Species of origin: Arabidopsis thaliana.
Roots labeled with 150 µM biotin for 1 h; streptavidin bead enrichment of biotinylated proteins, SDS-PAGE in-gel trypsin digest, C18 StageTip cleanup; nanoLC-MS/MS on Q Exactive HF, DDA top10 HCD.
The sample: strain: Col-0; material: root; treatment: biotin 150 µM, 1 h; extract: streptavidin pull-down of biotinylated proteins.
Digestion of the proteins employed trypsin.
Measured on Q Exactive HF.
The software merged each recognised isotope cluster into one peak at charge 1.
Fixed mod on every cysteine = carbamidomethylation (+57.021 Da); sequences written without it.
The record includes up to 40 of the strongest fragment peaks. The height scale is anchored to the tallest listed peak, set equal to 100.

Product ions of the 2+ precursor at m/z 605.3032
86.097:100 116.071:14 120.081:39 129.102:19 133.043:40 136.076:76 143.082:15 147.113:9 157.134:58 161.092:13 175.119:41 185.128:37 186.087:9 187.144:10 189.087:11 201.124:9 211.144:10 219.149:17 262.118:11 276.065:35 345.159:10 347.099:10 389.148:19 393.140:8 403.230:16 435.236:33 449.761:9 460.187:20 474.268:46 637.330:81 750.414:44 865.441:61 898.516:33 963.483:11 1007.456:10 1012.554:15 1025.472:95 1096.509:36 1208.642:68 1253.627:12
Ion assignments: {"y1": 175.119, "y3": 403.230, "y4": 474.268, "y5": 637.330, "y6": 750.414, "y7": 865.441, "y8": 1025.472, "y9": 1096.509, "b2": 185.128, "b3": 345.159, "b4": 460.187, "y8-H2O": 1007.456, "a2": 157.134, "internal CD": 276.065, "internal ACD": 347.099, "internal CDL": 389.148, "L/I immonium": 86.097, "C(cam) immonium": 133.043, "Y immonium": 136.076}
Suggested sequence: LACDLYALDR (99%)
Modifications: only the fixed ones | Formula: C52H84N14O17S | Calculated mass: 1208.5860 Da | Neutral mass: 1208.592 Da | Order not fixed by the main ion series: L8-D9